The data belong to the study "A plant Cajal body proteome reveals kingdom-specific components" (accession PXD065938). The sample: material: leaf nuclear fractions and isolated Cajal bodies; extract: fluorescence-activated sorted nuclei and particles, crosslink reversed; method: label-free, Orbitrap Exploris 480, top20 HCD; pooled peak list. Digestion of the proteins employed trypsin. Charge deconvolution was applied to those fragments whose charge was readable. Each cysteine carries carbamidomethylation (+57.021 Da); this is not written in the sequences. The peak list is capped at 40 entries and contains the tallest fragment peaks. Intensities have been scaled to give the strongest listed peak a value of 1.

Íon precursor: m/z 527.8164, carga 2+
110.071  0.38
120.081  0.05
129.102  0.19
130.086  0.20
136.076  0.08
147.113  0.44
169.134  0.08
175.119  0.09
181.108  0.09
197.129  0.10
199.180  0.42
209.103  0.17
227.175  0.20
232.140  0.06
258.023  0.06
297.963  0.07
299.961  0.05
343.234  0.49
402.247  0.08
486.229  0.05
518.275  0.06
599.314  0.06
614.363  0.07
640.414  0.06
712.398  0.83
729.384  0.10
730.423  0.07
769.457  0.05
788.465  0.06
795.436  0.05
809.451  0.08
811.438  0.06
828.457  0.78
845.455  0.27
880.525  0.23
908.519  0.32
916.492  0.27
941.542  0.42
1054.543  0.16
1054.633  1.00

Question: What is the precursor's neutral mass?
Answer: 1053.618 Da, from (m/z − 1.00728) × 2.

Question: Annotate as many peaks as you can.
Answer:
712.398 b6
828.457 y7
343.234 y3
147.113 y1
941.542 y8
199.180 a2
908.519 b8
880.525 a8
130.086 y1-NH3
227.175 b2
129.102 y1-H2O
197.129 int. PV
729.384 y6
169.134 int. PV-CO
809.451 b7
614.363 y5
811.438 y7-NH3
486.229 int. VDRD

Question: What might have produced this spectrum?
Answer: ILVDRDPVK (confidence 0.99)